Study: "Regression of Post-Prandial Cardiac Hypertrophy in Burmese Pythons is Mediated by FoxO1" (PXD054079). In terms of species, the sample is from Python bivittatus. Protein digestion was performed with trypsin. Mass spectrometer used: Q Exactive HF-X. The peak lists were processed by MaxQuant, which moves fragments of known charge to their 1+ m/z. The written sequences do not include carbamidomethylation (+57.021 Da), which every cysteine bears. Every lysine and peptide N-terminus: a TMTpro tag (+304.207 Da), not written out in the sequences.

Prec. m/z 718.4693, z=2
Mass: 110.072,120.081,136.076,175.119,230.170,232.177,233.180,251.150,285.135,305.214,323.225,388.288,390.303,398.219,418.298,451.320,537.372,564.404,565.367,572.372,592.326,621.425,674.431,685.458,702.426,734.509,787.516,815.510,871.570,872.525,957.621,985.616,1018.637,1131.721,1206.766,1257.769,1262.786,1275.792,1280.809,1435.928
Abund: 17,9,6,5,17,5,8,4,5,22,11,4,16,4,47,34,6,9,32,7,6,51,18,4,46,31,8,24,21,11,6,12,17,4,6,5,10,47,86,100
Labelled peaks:
| m/z | ion |
|---|---|
| 110.07 | Imm-H |
| 120.08 | Imm-F |
| 251.15 | internal-HL |
| 285.14 | internal-FH |
| 305.21 | tag ion |
| 390.30 | a1 |
| 398.22 | internal-FHL |
| 418.30 | b1 |
| 451.32 | y1 |
| 537.37 | a2 |
| 564.40 | y2 |
| 565.37 | b2 |
| 621.43 | y3 |
| 674.43 | a3 |
| 702.43 | b3 |
| 734.51 | y4 |
| 787.52 | a4 |
| 815.51 | b4 |
| 871.57 | y5 |
| 872.53 | b5 |
| 957.62 | a6 |
| 985.62 | b6 |
| 1018.64 | y6 |
| 1435.93 | prec |
Peptide call: LFHLGLK [99%]
Mods: only the fixed ones | Elemental formula: C57[13C]14H116N12[15N]4O14 | Monoisotopic mass: 1434.9208 Da | Precursor mass error: +2.3 ppm | Source protein: Sulfide:quinone oxidoreductase, mitochondrial (SQOR, A0A9F2QUP7) | Species: Python bivittatus | Order taken from the database: none